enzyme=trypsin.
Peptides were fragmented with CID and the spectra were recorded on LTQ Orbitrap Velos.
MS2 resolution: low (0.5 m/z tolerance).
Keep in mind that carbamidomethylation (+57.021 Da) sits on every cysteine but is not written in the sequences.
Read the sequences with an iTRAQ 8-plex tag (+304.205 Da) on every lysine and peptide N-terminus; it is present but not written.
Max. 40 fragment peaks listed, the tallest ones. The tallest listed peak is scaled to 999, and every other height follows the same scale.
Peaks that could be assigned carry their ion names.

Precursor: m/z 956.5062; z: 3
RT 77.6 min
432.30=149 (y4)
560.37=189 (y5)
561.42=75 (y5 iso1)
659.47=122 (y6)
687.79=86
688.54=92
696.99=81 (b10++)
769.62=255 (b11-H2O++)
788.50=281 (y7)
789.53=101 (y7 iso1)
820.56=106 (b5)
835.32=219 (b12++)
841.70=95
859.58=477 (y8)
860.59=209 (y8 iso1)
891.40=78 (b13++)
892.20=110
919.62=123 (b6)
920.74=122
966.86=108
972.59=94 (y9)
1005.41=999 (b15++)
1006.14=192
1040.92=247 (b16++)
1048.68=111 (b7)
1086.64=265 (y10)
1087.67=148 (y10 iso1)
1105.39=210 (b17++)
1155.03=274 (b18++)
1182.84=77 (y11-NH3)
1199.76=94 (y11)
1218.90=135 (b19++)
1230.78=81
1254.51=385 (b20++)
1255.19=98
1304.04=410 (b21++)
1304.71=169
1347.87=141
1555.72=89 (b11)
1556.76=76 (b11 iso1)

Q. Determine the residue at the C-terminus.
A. R = arginine.

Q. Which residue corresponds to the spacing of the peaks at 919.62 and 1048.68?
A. The two peaks differ by 129.06; this matches glutamate (E), residue mass 129.04.

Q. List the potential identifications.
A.
1. SNSQVVEEQSYLLNIAEVQAVSR (0.99)

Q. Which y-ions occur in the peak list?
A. y4, y5, y6, y7, y8, y9, y10 and y11.

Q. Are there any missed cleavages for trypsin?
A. No missed sites.

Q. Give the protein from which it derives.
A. E3 ubiquitin-protein ligase TRIM32 (Trim32, Q66H79, Rattus norvegicus), residues 217 to 239.

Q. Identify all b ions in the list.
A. b5, b6, b7, b10, b11, b12, b13, b15, b16, b17, b18, b19, b20 and b21.